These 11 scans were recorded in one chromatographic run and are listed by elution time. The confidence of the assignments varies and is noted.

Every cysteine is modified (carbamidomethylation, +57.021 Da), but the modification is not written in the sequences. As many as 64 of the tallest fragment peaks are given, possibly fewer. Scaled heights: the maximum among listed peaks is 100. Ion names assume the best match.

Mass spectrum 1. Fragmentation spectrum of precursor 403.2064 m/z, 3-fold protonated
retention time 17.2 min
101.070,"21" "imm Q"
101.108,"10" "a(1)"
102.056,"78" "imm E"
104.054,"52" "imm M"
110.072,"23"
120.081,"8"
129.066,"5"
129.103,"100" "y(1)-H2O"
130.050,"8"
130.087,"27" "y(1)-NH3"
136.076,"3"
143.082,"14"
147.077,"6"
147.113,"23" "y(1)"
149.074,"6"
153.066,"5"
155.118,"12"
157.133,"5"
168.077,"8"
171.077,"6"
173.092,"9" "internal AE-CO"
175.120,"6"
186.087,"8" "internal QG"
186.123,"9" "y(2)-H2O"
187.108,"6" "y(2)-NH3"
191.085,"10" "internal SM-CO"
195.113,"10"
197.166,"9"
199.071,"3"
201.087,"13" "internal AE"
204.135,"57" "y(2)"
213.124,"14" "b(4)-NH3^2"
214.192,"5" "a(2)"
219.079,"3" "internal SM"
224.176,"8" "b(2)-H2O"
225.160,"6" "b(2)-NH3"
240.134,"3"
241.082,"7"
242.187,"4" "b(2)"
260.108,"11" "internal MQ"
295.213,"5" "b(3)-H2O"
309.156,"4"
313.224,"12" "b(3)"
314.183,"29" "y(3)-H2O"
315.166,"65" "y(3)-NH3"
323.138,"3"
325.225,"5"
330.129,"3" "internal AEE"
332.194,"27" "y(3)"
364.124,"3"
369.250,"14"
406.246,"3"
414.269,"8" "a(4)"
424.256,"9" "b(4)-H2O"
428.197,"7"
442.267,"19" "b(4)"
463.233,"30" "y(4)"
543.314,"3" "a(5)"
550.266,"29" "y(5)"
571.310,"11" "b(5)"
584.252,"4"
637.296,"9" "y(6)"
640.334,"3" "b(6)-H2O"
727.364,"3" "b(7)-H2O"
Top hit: KLAEESSMQGK
P(correct): 99%
Also possible: none in contention
Elemental formula: C49H86N14O19S; Calculated mass: 1206.5914 Da; Precursor mass error: +4.9 ppm; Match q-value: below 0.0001

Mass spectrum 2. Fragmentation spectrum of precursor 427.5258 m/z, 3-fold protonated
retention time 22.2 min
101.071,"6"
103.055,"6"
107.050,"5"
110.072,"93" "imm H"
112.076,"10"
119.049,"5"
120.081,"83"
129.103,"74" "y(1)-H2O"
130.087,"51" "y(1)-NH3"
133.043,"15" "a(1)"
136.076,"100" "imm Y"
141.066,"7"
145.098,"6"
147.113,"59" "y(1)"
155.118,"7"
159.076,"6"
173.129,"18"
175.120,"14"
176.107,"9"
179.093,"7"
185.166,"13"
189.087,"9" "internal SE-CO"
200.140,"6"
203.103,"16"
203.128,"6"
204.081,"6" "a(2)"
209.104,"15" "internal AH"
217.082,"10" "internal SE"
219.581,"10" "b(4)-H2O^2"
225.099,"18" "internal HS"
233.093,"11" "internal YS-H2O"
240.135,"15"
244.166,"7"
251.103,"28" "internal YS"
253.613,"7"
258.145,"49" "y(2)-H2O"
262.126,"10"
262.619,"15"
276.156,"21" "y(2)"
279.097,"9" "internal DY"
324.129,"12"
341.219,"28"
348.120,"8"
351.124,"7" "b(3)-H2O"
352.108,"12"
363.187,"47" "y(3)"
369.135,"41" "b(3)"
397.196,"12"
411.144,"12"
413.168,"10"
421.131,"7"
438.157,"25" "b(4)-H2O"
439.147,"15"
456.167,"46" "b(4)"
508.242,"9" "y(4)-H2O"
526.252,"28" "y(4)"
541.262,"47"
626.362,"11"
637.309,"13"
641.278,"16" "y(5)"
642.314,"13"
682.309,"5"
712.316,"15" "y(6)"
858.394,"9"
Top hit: CAHSIADYSEK
P(correct): 99%
Also possible: none in contention
Elemental formula: C53H81N15O20S; Calculated mass: 1279.5503 Da; Precursor mass error: +4.1 ppm; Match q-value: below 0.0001

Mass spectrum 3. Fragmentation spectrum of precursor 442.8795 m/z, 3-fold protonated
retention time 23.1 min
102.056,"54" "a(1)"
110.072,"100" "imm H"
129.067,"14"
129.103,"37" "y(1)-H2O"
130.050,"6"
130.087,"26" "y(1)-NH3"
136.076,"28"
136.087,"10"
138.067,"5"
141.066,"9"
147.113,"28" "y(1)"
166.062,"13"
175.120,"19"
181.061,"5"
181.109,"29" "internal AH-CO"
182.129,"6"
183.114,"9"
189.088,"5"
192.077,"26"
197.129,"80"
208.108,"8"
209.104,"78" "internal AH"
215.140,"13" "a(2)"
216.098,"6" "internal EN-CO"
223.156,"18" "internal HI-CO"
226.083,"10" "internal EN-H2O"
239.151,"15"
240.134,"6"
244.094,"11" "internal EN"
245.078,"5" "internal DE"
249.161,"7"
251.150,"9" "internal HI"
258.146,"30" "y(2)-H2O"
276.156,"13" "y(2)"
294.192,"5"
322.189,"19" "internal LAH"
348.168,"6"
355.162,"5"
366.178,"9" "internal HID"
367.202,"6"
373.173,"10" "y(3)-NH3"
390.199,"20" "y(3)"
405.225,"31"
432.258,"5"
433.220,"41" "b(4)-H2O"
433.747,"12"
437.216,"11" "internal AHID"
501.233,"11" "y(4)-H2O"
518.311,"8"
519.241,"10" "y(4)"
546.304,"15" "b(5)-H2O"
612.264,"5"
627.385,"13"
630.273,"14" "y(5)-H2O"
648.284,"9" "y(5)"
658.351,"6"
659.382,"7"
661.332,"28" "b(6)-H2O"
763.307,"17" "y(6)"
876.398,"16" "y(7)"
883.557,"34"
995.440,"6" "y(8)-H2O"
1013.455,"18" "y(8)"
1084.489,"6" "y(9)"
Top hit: ELAHIDEENEK
P(correct): 99%
Also possible: none in contention
Elemental formula: C55H87N15O23; Calculated mass: 1325.6099 Da; Precursor mass error: +5.1 ppm; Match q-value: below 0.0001

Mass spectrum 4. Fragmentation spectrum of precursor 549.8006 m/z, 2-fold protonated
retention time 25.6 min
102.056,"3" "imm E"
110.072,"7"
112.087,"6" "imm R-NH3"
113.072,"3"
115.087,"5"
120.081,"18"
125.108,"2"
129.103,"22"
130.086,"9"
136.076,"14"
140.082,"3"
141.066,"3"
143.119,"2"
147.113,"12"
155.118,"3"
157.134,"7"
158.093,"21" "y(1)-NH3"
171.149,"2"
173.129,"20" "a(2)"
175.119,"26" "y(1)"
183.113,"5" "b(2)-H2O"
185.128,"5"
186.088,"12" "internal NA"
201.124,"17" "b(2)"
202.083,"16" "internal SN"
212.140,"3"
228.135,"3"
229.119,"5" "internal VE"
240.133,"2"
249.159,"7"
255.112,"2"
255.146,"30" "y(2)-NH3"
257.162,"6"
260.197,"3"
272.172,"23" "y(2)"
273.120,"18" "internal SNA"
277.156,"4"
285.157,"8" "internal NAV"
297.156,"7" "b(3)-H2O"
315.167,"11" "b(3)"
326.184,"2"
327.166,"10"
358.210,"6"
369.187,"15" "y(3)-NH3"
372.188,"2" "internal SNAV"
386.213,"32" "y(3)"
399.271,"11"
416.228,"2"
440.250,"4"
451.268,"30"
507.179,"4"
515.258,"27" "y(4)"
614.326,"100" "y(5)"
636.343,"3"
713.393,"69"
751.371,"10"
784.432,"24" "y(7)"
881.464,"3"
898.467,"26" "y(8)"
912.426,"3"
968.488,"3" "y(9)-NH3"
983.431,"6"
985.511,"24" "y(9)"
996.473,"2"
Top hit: LSNAVVENPR
P(correct): 99%
Also possible: none in contention
Elemental formula: C46H79N15O16; Calculated mass: 1097.5829 Da; Precursor mass error: +3.4 ppm; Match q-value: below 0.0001

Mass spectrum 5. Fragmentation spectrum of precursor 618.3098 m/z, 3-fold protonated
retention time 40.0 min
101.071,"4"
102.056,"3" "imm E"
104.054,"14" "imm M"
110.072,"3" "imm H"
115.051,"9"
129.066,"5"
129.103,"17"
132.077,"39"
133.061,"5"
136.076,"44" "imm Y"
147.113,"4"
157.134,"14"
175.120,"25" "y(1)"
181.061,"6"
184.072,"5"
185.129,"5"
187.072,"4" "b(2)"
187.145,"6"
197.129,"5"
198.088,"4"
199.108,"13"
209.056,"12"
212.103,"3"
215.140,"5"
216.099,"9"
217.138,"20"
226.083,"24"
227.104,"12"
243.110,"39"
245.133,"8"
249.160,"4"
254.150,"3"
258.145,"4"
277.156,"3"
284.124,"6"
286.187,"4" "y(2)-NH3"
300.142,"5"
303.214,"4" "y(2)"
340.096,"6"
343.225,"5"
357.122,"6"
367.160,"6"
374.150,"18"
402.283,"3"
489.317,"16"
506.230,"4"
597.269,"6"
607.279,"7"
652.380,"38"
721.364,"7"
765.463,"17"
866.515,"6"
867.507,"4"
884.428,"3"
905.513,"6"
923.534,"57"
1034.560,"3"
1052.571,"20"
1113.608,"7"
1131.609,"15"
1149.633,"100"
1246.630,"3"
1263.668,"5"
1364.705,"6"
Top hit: ADMAYVGAEGYLTAHKR
P(correct): 45%
Also possible: none in contention
Further peaks fit a co-eluting peptide: NQMITNPEGTIYSVKR [z=3] - 243.11 is b(2) | 374.15 is b(3) | 402.28 is y(3) | 489.32 is y(4) | 652.38 is y(5) | 765.46 is y(6) | 866.52 is y(7) | 923.53 is y(8) | 1052.57 is y(9) | 1149.63 is y(10) | 1263.67 is y(11)

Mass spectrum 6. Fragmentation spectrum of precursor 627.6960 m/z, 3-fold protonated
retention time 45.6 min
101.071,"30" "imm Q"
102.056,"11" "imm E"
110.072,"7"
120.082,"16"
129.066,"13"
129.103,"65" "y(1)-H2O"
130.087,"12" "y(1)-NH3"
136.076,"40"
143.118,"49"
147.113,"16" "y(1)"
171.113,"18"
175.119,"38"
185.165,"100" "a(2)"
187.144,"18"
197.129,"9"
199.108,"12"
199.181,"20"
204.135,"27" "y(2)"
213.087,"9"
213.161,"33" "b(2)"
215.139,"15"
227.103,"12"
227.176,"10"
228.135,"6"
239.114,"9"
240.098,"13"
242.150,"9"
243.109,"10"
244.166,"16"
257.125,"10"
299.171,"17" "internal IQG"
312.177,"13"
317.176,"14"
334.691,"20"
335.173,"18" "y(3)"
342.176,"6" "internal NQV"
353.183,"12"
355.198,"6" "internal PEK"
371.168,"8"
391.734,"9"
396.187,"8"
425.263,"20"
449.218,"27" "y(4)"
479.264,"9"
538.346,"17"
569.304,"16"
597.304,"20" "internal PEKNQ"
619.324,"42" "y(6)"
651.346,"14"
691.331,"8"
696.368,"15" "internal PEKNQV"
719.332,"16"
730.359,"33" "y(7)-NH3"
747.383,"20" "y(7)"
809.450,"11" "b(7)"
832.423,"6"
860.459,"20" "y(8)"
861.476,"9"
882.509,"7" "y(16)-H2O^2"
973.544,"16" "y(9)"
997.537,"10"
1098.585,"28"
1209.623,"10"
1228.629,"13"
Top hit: VLPEKNQVIIQGINMGK
P(correct): 99%
Also possible: none in contention
Elemental formula: C83H145N23O24S; Calculated mass: 1880.0554 Da; Precursor mass error: +5.7 ppm; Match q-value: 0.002

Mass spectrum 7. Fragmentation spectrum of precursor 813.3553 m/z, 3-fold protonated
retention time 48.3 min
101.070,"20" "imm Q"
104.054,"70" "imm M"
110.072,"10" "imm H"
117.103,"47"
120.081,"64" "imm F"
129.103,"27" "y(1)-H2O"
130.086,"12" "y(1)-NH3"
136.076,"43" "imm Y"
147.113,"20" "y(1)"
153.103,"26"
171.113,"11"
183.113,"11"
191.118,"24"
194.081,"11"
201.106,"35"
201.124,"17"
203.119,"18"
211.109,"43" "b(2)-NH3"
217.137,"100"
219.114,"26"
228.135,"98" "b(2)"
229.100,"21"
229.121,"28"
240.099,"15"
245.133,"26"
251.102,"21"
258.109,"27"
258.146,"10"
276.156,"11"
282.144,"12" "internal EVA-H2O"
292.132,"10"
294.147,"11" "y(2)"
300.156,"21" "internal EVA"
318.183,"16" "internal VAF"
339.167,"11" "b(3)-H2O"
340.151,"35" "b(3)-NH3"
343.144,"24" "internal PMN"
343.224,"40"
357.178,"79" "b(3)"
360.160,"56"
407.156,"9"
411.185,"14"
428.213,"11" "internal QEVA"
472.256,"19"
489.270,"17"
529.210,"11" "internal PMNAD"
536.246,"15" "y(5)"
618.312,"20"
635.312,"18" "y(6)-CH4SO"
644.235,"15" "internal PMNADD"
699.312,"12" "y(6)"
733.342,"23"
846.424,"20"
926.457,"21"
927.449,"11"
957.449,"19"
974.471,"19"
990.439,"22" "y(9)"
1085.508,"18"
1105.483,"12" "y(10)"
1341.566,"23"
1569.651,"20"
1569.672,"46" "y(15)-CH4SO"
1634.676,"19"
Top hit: VQEVAFMPMNADDGPHYGANM(ox)K
P(correct): 90%
Also possible: none in contention
Elemental formula: C104H156N28O34S3; Calculated mass: 2437.0501 Da; Precursor mass error: -2.5 ppm; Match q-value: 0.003
Further peaks fit a co-eluting peptide: MLDYQQLDENVEK [z=2] - 245.13 is b(2) | 276.16 is y(2) | 360.16 is b(3) | 489.27 is y(4) | 618.31 is y(5) | 846.42 is y(7)

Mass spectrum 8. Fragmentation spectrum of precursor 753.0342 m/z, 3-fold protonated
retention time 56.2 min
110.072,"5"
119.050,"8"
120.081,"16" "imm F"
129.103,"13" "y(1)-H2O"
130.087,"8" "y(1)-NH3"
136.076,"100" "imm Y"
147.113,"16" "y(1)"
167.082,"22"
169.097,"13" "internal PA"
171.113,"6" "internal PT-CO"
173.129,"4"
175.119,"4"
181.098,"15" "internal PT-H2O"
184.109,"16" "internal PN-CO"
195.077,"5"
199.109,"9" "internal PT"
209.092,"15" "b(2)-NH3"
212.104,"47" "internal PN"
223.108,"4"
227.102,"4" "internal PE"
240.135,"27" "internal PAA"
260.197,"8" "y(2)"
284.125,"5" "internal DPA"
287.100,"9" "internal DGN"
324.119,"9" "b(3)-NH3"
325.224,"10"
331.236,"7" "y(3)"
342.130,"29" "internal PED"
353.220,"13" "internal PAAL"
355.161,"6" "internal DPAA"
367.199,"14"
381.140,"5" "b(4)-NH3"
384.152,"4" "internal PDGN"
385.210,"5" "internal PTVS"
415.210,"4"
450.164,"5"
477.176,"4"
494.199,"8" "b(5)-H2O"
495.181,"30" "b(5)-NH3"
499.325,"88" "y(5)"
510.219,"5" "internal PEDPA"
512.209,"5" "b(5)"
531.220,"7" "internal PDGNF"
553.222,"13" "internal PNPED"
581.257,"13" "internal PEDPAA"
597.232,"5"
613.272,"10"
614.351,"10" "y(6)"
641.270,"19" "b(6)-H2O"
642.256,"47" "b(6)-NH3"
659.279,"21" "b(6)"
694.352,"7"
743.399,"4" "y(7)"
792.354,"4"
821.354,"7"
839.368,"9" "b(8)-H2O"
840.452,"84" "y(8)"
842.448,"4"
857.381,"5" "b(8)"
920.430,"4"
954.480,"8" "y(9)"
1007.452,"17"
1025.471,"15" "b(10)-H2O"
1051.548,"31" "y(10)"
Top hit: QPDGNFPTVSYPNPEDPAALK
P(correct): 99%
Also possible: none in contention
Elemental formula: C101H149N25O34; Calculated mass: 2256.0699 Da; Precursor mass error: +4.8 ppm; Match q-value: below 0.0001

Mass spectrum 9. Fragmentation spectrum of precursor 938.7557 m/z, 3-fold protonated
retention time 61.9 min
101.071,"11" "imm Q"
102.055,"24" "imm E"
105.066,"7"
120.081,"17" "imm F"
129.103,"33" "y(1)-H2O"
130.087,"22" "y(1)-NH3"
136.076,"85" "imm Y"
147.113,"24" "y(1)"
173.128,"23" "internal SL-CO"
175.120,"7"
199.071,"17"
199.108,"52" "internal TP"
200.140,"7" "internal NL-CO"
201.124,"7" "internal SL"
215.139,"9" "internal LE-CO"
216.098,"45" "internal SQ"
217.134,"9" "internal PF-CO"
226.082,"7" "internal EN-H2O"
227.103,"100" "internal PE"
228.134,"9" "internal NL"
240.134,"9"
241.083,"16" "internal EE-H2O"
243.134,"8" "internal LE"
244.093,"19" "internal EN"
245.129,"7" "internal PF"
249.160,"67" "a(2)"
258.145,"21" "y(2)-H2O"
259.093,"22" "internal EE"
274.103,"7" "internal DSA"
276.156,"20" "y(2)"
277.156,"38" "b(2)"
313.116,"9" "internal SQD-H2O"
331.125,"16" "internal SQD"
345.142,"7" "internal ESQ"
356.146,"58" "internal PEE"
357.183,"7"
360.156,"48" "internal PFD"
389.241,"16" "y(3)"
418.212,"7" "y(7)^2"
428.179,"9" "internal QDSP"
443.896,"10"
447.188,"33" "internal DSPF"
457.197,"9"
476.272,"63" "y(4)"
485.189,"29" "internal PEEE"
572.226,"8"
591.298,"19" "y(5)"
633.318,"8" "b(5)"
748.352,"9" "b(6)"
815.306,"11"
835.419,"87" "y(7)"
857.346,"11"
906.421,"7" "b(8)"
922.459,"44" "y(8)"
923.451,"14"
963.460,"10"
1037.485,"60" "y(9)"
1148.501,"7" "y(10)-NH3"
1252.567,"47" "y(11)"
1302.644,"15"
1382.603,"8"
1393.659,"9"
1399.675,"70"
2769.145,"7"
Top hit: YLENLDSAATPEEESQDSPFDSLEK
P(correct): 99%
Also possible: none in contention
Elemental formula: C120H180N28O50; Calculated mass: 2813.2403 Da; Precursor mass error: +1.8 ppm; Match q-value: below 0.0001

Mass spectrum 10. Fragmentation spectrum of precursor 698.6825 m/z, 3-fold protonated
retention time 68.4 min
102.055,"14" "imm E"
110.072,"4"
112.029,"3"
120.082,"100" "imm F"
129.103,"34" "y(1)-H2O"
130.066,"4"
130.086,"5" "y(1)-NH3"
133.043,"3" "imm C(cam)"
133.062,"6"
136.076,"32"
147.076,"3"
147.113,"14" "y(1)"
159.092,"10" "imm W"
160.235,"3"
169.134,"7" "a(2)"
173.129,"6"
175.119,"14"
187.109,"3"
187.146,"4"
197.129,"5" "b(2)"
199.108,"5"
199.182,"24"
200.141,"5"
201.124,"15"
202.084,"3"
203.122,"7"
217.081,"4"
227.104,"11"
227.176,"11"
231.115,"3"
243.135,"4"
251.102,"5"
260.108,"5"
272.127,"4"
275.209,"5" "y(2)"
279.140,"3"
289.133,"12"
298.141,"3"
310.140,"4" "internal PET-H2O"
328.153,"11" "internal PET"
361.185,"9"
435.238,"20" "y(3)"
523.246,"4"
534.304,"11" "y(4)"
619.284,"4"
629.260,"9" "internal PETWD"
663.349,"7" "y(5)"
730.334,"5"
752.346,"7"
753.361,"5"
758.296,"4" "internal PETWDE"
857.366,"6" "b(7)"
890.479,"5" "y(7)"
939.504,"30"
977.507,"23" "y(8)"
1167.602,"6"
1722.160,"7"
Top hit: VPETWDEFISNLEVCKK
P(correct): 99%
Also possible: none in contention
Elemental formula: C94H144N22O30S; Calculated mass: 2093.0139 Da; Precursor mass error: +5.6 ppm; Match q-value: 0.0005

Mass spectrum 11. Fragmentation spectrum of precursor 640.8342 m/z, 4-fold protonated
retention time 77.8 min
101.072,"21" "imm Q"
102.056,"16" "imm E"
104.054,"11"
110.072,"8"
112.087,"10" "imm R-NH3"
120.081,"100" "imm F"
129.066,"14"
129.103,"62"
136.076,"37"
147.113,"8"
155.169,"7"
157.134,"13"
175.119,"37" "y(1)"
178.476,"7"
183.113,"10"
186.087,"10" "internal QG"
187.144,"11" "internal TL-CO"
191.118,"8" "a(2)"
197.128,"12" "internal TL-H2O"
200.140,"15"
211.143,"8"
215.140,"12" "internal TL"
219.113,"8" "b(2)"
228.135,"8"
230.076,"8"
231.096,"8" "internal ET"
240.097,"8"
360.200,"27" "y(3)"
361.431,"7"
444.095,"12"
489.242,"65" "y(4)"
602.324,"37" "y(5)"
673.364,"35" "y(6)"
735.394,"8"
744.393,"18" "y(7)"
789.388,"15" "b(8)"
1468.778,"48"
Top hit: FAQGLSGQLEQDKETLAAALENAR
P(correct): 90%
Also possible: none in contention
Elemental formula: C109H178N32O39; Calculated mass: 2559.2929 Da; Precursor mass error: +5.8 ppm; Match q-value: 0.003

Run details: Sample conditions: material: cell pellet. The protease here was trypsin. The mass spectrometer used for acquisition was Q Exactive.